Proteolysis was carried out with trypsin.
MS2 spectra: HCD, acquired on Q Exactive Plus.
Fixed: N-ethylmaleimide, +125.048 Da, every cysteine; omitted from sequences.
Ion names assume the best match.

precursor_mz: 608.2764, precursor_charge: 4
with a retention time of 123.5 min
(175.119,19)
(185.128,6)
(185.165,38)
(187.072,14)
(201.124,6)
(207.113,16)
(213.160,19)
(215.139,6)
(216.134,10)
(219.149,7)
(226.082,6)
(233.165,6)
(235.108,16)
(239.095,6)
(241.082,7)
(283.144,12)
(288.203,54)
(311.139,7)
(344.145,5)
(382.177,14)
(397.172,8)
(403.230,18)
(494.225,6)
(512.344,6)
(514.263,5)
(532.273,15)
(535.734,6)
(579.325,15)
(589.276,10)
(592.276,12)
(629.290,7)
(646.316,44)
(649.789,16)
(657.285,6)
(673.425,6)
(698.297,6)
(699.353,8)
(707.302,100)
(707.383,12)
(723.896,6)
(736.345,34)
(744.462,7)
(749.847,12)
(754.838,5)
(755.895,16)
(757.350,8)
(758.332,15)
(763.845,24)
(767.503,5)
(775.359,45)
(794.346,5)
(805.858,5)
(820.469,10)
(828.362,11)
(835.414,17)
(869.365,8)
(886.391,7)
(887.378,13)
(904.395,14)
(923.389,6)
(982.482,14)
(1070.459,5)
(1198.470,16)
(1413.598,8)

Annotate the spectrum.
y1 (175.119), b2 (216.134), y2 (288.203), internal LDD (344.145), y3 (403.230), b4 (494.225), y4-18 (514.263), y4 (532.273), b8^2+ (535.734), b9^2+ (592.276), y5-17 (629.290), y5 (646.316), b10^2+ (649.789), b5 (657.285), b11-18^2+ (698.297), b11^2+ (707.302), b12-18^2+ (754.838), y6-18 (757.350), y6-17 (758.332), b12^2+ (763.845), y6 (775.359), b6 (794.346), b13^2+ (828.362), y7-18 (886.391), y7-17 (887.378), y7 (904.395), b7 (923.389), b8 (1070.459), b11 (1413.598)

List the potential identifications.
SKYDYHEFLDDLEENEDIR
Confidence: secure, 99%

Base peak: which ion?
The identity of the m/z 707.302 peak is b11^2+: the first 11 residues (SKYDYHEFLDD), charge 2+.

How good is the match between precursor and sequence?
Taking 608.2738 as the calculated m/z, the error equals +4.3 ppm.